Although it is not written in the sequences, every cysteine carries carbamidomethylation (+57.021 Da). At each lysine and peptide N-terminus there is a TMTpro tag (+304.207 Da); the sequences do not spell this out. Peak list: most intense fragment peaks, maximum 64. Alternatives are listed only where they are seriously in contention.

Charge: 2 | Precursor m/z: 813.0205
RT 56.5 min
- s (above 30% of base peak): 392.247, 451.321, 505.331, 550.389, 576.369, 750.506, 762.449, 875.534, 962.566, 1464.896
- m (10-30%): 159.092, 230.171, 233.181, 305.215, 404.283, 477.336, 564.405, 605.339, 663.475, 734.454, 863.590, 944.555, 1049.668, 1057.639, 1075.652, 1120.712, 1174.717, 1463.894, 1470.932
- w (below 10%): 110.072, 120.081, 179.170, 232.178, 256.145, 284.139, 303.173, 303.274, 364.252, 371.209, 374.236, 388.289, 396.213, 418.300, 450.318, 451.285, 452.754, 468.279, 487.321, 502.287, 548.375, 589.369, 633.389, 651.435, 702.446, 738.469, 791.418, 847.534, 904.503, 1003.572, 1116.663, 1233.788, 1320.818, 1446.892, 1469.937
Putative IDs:
#1 SLAWLSLVK (99%)
PTMs: only the fixed ones
Molecular formula: C65[13C]14H131N13[15N]4O18
Mass error: +3.4 ppm
Cleavages seen: 8 of 8
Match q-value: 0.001
Source protein: Deoxyribose-phosphate aldolase (DERA, Q9Y315)
Species: Homo sapiens
Observed mass: 1624.026 Da
Assigned peaks: 159.092 imm. W | 305.215 cleaved tag | 364.252 a1 | 371.209 internal-LAW | 392.247 b1 | 451.321 y1 | 477.336 a2 | 487.321 b2-H2O | 505.331 b2 | 548.375 a3 | 550.389 y2 | 576.369 b3 | 663.475 y3 | 734.454 a4 | 750.506 y4 | 762.449 b4 | 847.534 a5 | 863.590 y5 | 875.534 b5 | 944.555 b6-H2O | 962.566 b6 | 1049.668 y6 | 1057.639 b7-H2O | 1075.652 b7 | 1120.712 y7 | 1174.717 b8 | 1233.788 y8

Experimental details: Species sampled: Homo sapiens. The sample: material: cells; health: childhood B cell precursor acute lymphoblastic leukemia; extract: soluble protein after heat treatment; fraction: 56. The enzyme used for digestion was trypsin. Fragmentation was carried out by HCD, with Q Exactive HF as the instrument.